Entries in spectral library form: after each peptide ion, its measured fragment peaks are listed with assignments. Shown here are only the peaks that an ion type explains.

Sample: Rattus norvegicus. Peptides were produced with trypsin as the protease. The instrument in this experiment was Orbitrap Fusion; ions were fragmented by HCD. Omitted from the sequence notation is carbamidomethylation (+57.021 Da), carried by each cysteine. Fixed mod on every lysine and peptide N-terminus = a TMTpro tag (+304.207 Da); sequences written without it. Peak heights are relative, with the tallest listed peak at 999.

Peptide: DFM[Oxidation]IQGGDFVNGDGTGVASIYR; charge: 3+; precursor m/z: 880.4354
120.081 522 Imm-F
175.119 305 y1
305.214 112 cleaved tag
321.156 169 y2-NH3
338.182 120 y2
358.136 98 QGGD internal
420.241 804 b1
538.298 168 y4
567.310 424 b2
609.336 290 y5
708.404 98 y6
763.431 248 b4-CH4SO
765.425 349 y7
866.474 103 y8
891.489 144 b5-CH4SO
905.483 109 y9-H2O
923.494 999 y9
1095.543 299 y11
1120.557 168 b8-CH4SO
1192.560 132 y12-NH3
1209.585 372 y12
Posterior probability: 90%

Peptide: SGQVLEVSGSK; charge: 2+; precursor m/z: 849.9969
305.214 242 cleaved tag
364.251 85 a1
392.246 386 b1
449.267 197 b2
451.320 346 y1
538.352 175 y2
549.331 244 a3
577.326 999 b3
595.373 384 y3
648.400 311 a4
676.394 771 b4
682.405 608 y4
761.484 92 a5
781.473 340 y5
789.478 529 b5
890.527 87 a6
892.505 70 y6-H2O
910.516 197 y6
918.521 816 b6
989.593 62 a7
1017.589 299 b7
1023.600 216 y7
1104.619 88 b8
1122.669 56 y8
1307.747 68 y10
Posterior probability: 99%

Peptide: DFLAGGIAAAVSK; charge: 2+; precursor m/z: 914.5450
305.214 192 cleaved tag
420.241 999 b1
451.320 378 y1
538.352 608 y2
539.315 175 a2
567.310 525 b2
637.420 257 y3
652.399 196 a3
680.394 526 b3
708.457 232 y4
723.436 51 a4
751.431 371 b4
779.495 166 y5
808.453 145 b5
850.532 166 y6
865.474 421 b6
950.563 140 a7
978.558 278 b7
1020.637 52 y8
1049.595 248 b8
1077.658 100 y9
1120.632 178 b9
1148.696 45 y10
1191.669 150 b10
1290.737 57 b11
1408.849 45 y12
Posterior probability: 99%